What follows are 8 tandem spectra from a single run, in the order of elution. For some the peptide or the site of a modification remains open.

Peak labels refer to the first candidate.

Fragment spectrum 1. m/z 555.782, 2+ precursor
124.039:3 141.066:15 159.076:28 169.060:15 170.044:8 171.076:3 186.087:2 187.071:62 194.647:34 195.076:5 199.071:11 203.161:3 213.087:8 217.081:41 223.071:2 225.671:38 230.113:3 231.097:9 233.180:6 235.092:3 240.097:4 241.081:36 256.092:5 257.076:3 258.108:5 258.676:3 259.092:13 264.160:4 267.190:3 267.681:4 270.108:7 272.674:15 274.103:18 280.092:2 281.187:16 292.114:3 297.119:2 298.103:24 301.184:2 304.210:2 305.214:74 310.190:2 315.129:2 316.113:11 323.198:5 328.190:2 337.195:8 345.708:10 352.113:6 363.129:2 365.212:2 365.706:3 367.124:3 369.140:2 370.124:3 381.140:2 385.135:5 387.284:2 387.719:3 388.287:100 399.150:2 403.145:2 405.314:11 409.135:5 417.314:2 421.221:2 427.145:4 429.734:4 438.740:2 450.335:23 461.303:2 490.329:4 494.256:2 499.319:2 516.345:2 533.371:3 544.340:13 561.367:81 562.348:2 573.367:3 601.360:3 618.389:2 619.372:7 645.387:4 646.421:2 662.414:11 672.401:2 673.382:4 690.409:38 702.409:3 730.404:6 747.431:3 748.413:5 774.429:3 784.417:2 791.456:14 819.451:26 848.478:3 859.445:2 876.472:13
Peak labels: -
Proposed sequence: none found
Precursor neutral mass: 1109.549 Da

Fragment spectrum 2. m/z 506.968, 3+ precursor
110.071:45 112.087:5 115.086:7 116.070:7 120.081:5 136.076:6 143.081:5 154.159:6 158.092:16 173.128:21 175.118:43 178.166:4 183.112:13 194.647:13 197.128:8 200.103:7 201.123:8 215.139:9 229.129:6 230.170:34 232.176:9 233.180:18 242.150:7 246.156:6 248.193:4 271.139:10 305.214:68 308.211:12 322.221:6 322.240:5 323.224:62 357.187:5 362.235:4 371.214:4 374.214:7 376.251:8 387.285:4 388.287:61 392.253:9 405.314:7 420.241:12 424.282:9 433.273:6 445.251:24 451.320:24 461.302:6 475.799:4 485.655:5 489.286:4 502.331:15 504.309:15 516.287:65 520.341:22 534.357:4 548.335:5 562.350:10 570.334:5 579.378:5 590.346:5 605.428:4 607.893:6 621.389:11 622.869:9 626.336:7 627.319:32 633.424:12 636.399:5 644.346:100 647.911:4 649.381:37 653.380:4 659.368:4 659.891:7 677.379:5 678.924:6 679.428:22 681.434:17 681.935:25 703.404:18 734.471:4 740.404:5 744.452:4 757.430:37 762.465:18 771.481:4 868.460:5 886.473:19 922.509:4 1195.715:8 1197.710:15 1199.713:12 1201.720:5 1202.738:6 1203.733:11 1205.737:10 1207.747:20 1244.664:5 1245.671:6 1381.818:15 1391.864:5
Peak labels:
175.118 → y1
246.156 → y2
374.214 → y3
445.251 → y4
516.287 → y5
644.346 → y6
757.430 → y7
886.473 → y8
659.891 → y9^2+
703.404 → y10^2+
201.123 → b2
633.424 → b3
762.465 → b4
158.092 → y1-17
229.129 → y2-17
357.187 → y3-17
627.319 → y6-17
740.404 → y7-17
868.460 → y8-18
183.112 → b2-18
308.211 → b3-18^2+
744.452 → b4-18
173.128 → a2
605.428 → a3
734.471 → a4
271.139 → int(QAA)
649.381 → int(SK(+304.21)E)
112.087 → Imm-R-17
305.214 → cleaved tag
Proposed sequence: LSK(+304.21)ELQAAQAR, 99%
Modifications: a TMTpro tag on K3
Monoisotopic mass: 1517.8850 Da
Share of listed intensity explained: 44%
Backbone bonds with an ion: 10 of 10
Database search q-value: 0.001
From protein: Apolipoprotein E (APOE, P02649)
Species: Homo sapiens
Precursor neutral mass: 1517.882 Da

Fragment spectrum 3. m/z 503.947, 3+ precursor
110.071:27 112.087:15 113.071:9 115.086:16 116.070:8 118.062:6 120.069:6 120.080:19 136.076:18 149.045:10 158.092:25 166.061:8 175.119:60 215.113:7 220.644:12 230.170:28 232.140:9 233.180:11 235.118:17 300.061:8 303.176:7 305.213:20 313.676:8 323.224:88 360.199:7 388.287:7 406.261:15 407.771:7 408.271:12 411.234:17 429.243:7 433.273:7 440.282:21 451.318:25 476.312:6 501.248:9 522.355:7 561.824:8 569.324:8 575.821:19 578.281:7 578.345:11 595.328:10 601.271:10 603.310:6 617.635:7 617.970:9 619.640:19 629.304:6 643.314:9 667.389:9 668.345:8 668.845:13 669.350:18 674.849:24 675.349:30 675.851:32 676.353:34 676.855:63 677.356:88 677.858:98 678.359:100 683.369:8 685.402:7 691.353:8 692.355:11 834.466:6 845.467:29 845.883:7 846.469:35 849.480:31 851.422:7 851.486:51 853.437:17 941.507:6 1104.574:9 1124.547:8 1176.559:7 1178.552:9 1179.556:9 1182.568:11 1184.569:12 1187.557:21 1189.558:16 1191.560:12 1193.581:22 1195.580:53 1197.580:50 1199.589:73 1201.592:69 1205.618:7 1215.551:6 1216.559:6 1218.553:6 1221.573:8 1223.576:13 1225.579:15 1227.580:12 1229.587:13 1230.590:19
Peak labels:
175.119 → y1
232.140 → y2
941.507 → y6
1104.574 → y7
406.261 → b1
569.324 → b2
158.092 → y1-17
215.113 → y2-17
112.087 → Imm-R-17
136.076 → Imm-Y
305.213 → cleaved tag
Proposed sequence: (+304.21)-TYGM(+31.99)GK(+304.21)GR, 25%
Precursor neutral mass: 1508.819 Da

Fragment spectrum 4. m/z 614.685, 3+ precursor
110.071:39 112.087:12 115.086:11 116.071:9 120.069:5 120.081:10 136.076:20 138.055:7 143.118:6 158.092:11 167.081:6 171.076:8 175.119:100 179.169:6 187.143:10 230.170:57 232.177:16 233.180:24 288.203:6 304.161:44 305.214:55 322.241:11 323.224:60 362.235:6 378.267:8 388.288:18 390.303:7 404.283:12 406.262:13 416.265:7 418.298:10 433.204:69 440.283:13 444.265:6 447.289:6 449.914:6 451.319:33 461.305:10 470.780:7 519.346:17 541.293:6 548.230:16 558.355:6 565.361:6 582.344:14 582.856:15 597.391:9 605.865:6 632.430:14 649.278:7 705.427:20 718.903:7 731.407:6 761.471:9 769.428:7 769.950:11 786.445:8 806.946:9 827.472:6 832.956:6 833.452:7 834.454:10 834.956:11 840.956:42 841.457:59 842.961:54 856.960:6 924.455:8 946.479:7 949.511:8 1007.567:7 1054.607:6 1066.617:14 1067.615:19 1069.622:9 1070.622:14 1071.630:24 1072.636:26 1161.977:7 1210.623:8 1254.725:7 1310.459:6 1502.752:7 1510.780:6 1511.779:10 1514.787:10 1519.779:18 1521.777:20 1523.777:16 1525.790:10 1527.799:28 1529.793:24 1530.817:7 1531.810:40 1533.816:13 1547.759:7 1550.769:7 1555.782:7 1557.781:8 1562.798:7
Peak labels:
175.119 → y1
304.161 → y2
433.204 → y3
548.230 → y4
649.278 → y5
541.293 → y6^2+
1210.623 → y7
718.903 → y9^2+
406.262 → b1
519.346 → b2
632.430 → b3
761.471 → b4
597.391 → b5^2+
705.427 → b7^2+
769.950 → b8^2+
158.092 → y1-17
378.267 → a1
112.087 → Imm-R-17
305.214 → cleaved tag
Proposed sequence: (+304.21)-TLIEK(+304.21)TN(+0.98)EER, 99%
Modifications: a TMTpro tag on the N-terminus, a TMTpro tag on K5 and deamidation on N7
Monoisotopic mass: 1841.0391 Da
Share of listed intensity explained: 28%
Backbone bonds with an ion: 9 of 9
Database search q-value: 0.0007
From protein: Clusterin (CLU, P10909)
Species: Homo sapiens
Precursor neutral mass: 1841.033 Da

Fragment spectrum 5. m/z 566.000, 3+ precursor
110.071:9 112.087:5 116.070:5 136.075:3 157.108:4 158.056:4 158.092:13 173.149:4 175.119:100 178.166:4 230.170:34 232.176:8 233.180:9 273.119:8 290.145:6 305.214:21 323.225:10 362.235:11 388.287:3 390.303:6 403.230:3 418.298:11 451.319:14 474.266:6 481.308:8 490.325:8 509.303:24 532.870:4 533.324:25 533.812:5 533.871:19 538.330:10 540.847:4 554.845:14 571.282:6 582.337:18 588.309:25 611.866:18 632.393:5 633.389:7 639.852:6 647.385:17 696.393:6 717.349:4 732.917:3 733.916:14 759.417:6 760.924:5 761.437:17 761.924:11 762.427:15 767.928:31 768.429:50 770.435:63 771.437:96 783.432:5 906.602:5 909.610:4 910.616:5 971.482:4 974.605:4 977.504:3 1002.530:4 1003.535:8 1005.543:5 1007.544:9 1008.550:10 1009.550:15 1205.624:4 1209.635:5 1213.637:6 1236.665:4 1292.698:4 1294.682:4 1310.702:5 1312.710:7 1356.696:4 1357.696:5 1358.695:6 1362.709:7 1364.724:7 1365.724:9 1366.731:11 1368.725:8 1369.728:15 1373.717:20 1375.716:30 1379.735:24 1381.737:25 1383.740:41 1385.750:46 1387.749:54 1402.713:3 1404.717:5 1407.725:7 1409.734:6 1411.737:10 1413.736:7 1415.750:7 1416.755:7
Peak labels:
175.119 → y1
290.145 → y2
403.230 → y3
474.266 → y4
588.309 → y5
582.337 → y7^2+
639.852 → y8^2+
418.298 → b1
533.324 → b2
554.845 → b4^2+
611.866 → b5^2+
647.385 → b6^2+
761.437 → b8^2+
157.108 → y1-18
158.092 → y1-17
273.119 → y2-17
571.282 → y5-17
390.303 → a1
112.087 → Imm-R-17
305.214 → cleaved tag
Proposed sequence: (+304.21)-LDK(+304.21)E(+14.02)NAIDR, 45%; or (+304.21)-LDK(+304.21)E(+14.02)NALDR, 45%
The I/L forms fit the peaks equally well.
Precursor neutral mass: 1694.978 Da

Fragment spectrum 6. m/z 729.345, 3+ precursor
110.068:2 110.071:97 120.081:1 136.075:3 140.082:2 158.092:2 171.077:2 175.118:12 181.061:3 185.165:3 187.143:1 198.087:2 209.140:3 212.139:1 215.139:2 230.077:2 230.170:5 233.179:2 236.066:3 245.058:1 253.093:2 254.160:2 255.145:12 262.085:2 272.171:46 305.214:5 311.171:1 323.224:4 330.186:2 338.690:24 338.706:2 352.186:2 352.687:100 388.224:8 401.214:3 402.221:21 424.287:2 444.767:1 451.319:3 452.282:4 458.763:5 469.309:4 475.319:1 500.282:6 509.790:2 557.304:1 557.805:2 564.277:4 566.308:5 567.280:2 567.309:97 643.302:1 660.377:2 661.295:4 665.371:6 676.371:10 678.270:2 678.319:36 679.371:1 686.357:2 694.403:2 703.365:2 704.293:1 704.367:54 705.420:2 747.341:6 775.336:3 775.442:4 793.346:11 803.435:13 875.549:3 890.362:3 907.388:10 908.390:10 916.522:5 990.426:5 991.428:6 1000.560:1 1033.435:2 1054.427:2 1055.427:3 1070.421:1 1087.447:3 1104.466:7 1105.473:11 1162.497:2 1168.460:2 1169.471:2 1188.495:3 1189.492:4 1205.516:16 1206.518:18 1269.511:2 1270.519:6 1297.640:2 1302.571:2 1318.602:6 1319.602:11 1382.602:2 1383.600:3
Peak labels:
175.118 → y1
272.171 → y2
401.214 → y3
564.277 → y4
678.319 → y5
793.346 → y6
907.388 → y7
1054.427 → y8
1168.460 → y9
1269.511 → y10
1382.602 → y11
452.282 → b1
567.309 → b2
704.367 → b3
352.687 → b3^2+
803.435 → b4
402.221 → b4^2+
916.522 → b5
458.763 → b5^2+
566.308 → b7^2+
158.092 → y1-17
254.160 → y2-18
255.145 → y2-17
661.295 → y5-17
775.336 → y6-18
890.362 → y7-17
990.426 → y8-64
1104.466 → y9-64
1205.516 → y10-64
1318.602 → y11-64
686.357 → b3-18
500.282 → b6-18^2+
557.304 → b7-18^2+
424.287 → a1
676.371 → a3
775.442 → a4
187.143 → int(IT-28)
215.139 → int(IT)
230.077 → int(NN(+0.98))
253.093 → int(DH)
262.085 → int(NM(+15.99))
110.071 → Imm-H
120.081 → Imm-F
136.075 → Imm-Y
305.214 → cleaved tag
557.805 → b7-18^2+ 13C
908.390 → y7 13C
991.428 → y8-64 13C
1055.427 → y8 13C
1105.473 → y9-64 13C
1169.471 → y9 13C
1206.518 → y10-64 13C
1270.519 → y10 13C
1319.602 → y11-64 13C
1383.600 → y11 13C
Proposed sequence: (+304.21)-FDHVITNM(+15.99)NN(+0.98)NYEPR at M+1, 90%
Modifications: a TMTpro tag on the N-terminus, oxidation on M8 and deamidation on N10
Monoisotopic mass: 2184.0231 Da
Share of listed intensity explained: 84%
Backbone bonds with an ion: 14 of 14
From protein: Complement C1q subcomponent subunit B (C1QB, P02746)
Species: Homo sapiens
Precursor neutral mass: 2185.013 Da (M+1 peak)

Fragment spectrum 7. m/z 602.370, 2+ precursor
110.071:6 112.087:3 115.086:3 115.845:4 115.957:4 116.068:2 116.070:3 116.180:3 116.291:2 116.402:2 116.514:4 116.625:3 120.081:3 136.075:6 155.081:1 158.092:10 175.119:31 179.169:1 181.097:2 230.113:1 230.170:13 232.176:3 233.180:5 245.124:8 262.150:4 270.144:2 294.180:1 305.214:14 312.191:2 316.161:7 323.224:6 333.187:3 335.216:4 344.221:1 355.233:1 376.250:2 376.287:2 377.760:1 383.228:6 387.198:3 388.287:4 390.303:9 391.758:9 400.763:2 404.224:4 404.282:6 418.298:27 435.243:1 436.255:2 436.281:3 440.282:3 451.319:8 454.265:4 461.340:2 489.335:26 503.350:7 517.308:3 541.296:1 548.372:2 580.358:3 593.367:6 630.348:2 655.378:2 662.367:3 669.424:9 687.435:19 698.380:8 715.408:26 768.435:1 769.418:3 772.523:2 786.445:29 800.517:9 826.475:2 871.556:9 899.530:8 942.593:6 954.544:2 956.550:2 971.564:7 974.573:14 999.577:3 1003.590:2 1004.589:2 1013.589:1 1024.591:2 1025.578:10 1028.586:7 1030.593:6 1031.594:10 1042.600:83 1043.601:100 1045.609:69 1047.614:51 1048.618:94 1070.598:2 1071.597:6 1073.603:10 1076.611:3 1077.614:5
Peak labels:
175.119 → y1
262.150 → y2
333.187 → y3
404.224 → y4
517.308 → y5
715.408 → y7
786.445 → y8
418.298 → b1
489.335 → b2
687.435 → b4
800.517 → b5
871.556 → b6
942.593 → b7
158.092 → y1-17
245.124 → y2-17
316.161 → y3-17
387.198 → y4-17
698.380 → y7-17
768.435 → y8-18
769.418 → y8-17
669.424 → b4-18
390.303 → a1
461.340 → a2
772.523 → a5
593.367 → precursor-18^2+
230.113 → int(AAS)
270.144 → int(APT)
294.180 → int(PTL-18)
312.191 → int(PTL)
383.228 → int(APTL)
454.265 → int(PTLAA)
541.296 → int(PTLAAS)
112.087 → Imm-R-17
305.214 → cleaved tag
Proposed sequence: (+304.21)-LAPTLAASR, 99%
Modifications: a TMTpro tag on the N-terminus
Monoisotopic mass: 1202.7308 Da
Share of listed intensity explained: 31%
Backbone bonds with an ion: 7 of 8
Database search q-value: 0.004
Precursor neutral mass: 1202.725 Da

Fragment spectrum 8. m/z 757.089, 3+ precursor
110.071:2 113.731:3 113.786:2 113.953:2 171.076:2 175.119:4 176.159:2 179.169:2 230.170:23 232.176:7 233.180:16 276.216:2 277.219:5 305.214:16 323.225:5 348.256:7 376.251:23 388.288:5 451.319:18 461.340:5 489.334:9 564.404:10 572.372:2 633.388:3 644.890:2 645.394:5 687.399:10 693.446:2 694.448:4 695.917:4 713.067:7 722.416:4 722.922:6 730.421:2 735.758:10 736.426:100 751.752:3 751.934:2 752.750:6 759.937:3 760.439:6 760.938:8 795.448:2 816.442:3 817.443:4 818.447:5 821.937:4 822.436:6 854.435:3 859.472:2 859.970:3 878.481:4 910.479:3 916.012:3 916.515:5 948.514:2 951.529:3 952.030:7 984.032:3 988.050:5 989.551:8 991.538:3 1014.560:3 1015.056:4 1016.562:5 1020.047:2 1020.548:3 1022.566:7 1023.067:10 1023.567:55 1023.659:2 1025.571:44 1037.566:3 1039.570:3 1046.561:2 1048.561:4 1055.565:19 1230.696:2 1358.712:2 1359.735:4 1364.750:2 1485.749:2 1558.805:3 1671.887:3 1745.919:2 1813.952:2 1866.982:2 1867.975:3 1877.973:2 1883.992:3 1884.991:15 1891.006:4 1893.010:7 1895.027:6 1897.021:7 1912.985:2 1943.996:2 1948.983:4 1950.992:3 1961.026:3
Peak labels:
451.319 → y1
564.404 → y2
693.446 → y3
644.890 → y5^2+
759.937 → y7^2+
817.443 → y8^2+
376.251 → b1
489.334 → b2
572.372 → b3-64
687.399 → b4-64
816.442 → b5-64
1558.805 → b8-18
348.256 → a1
461.340 → a2
735.758 → precursor-64^3+
305.214 → cleaved tag
760.439 → y7^2+ 13C
760.938 → y7^2+ 13C2
Proposed sequence: (+304.21)-ALM(+15.99)DETM(+31.99)K(+304.21)ELK(+304.21), 40%
Precursor neutral mass: 2268.245 Da

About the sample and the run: The biological source of the sample is Homo sapiens. Proteins were digested with trypsin. The spectra come from Orbitrap Exploris 480, and fragmentation was by HCD.